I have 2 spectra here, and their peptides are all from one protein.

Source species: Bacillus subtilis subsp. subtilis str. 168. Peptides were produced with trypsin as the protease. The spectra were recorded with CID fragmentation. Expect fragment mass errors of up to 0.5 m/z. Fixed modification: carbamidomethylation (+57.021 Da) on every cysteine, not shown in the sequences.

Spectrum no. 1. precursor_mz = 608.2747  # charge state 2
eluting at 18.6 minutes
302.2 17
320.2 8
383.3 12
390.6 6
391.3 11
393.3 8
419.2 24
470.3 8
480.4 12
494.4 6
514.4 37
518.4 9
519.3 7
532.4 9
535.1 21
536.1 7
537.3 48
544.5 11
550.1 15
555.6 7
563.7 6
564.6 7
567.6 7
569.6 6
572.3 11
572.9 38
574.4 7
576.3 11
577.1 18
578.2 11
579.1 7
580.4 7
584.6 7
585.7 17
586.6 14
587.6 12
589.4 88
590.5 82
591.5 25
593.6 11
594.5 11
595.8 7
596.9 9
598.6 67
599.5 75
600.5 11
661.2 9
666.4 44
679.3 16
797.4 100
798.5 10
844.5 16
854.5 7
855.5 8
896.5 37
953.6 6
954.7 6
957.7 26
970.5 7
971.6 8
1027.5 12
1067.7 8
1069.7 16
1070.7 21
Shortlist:
1) STMVMEGSM[+15.9949]VK (prob. 0.99)
Peak identities:
y3	393.3
y4	480.4
y5	537.3
y6	666.4
y7	797.4
y8	896.5
y9	1027.5
y9²⁺	514.4
b3	320.2
b4	419.2
b6	679.3
b9	970.5
b3-H2O	302.2
b6-H2O	661.2
a4	391.3
prec-H2O²⁺	599.5
y7 iso1	798.5

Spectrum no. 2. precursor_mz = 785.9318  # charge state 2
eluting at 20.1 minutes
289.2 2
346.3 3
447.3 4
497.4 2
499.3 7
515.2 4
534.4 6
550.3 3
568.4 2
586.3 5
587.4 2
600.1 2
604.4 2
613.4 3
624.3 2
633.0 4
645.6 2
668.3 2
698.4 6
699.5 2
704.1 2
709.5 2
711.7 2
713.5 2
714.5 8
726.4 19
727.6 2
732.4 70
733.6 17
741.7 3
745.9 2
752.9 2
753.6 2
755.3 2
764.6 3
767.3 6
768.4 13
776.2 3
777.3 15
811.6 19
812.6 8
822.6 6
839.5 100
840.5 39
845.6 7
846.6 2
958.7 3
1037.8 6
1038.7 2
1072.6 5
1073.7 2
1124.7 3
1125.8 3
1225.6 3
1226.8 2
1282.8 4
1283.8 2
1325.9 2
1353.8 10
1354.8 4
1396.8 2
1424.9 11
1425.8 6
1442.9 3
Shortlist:
1) RAAAENIIPTSTGAAK (prob. 0.99)
Peak identities:
y3	289.2
y4	346.3
y5	447.3
y6	534.4
y8	732.4
y9	845.6
y10	958.7
y11	1072.6
b5	499.3
b6	613.4
b7	726.4
b8	839.5
b10	1037.8
b11	1124.7
b12	1225.6
b13	1282.8
b14	1353.8
b15	1424.9
y8-H2O	714.5
b7-NH3	709.5
b8-NH3	822.6
a7	698.4
a8	811.6
prec-H2O²⁺	777.3
b7 iso1	727.6
y8 iso1	733.6
b8 iso1	840.5
y9 iso1	846.6
b10 iso1	1038.7
y11 iso1	1073.7
b11 iso1	1125.8
b12 iso1	1226.8
b13 iso1	1283.8
b14 iso1	1354.8
b15 iso1	1425.8

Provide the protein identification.
Glyceraldehyde-3-phosphate dehydrogenase 1 (gapA, P09124).

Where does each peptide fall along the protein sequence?
RAAAENIIPTSTGAAK (199-214), STMVMEGSMVK (298-308).

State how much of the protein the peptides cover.
Covered residues: 27/335 (8%).